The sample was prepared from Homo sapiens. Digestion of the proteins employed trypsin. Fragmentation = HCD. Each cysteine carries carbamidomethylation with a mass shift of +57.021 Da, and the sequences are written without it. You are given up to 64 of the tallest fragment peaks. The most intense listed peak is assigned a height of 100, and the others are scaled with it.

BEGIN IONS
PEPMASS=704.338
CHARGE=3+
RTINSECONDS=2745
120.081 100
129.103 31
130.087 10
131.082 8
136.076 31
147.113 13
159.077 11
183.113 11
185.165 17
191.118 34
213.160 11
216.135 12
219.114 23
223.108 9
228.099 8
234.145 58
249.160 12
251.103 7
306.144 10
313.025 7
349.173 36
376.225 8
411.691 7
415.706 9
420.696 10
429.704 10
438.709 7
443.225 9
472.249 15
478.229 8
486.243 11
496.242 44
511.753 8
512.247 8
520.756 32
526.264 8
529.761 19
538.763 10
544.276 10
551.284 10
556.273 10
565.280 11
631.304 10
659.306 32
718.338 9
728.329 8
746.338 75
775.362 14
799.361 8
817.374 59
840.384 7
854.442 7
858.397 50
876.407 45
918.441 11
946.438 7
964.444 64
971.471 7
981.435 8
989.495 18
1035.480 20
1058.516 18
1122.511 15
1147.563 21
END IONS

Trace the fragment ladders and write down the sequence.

The precursor at m/z 704.338 with charge 3+ has a neutral mass of 2109.992 Da.

In the y series, reading runs from the C-terminus and begins at water plus a proton (19.018):
y1 147.113: +128.095 = K
y2 234.145: +87.032 = S
y3 349.173: +115.028 = perhaps D
y4 496.242: +147.069 = F
y5 659.306: +163.064 = Y
y6 746.338: +87.032 = S
y7 817.374: +71.036 = A
y8 964.444: +147.070 = F
y9 1035.480: +71.036 = A
y10 1122.511: +87.031 = S
MH+ exceeds the last y ion by 988.49, corresponding to residues left unassigned

The b-ion series, read from the N-terminus, with a start of 1.007 (one proton):
b ion 443.225: +442.218 = residues left unassigned
b ion 544.276: +101.051 = T
b ion 631.304: +87.028 = S
b ion 718.338: +87.034 = S
b ion 775.362: +57.024 = G
b ion 876.407: +101.045 = T
b ion 989.495: +113.088 = L/I
b ion 1147.563: +158.068 = a gap that could be A + S, or G + T

These singly charged ions give only part of the sequence: <442.218>TSSGTLSAFASYF<115.028>SK. Each L may be isoleucine.

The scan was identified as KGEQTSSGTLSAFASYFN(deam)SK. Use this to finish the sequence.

KGEQ weighs 442.218, for the gap of 442.218.
N(deam) weighs 115.027, for the gap of 115.028.
Whole peptide: calculated 2109.985 Da, measured 2109.992.

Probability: 0.99
Peaks accounted for: 120.081 Imm-F, 129.103 y1-H2O, 130.087 y1-NH3, 131.082 int. GT-CO, 136.076 Imm-Y, 147.113 y1, 159.077 int. GT, 191.118 int. AF-CO, 216.135 y2-H2O, 219.114 int. AF, 223.108 int. SY-CO, 234.145 y2, 251.103 int. SY, 306.144 int. SAF, 349.173 y3, 429.704 b9-H2O^2, 438.709 b9^2, 443.225 b4, 478.229 y4-H2O, 486.243 b10-H2O^2, 496.242 y4, 526.264 b5-H2O, 529.761 b11-H2O^2, 538.763 b11^2, 544.276 b5, 565.280 b12-H2O^2, 631.304 b6, 659.306 y5, 718.338 b7, 728.329 y6-H2O, 746.338 y6, 775.362 b8, 799.361 y7-H2O, 817.374 y7, 858.397 b9-H2O, 876.407 b9, 946.438 y8-H2O, 964.444 y8, 989.495 b10, 1035.480 y9, 1058.516 b11-H2O, 1122.511 y10, 1147.563 b12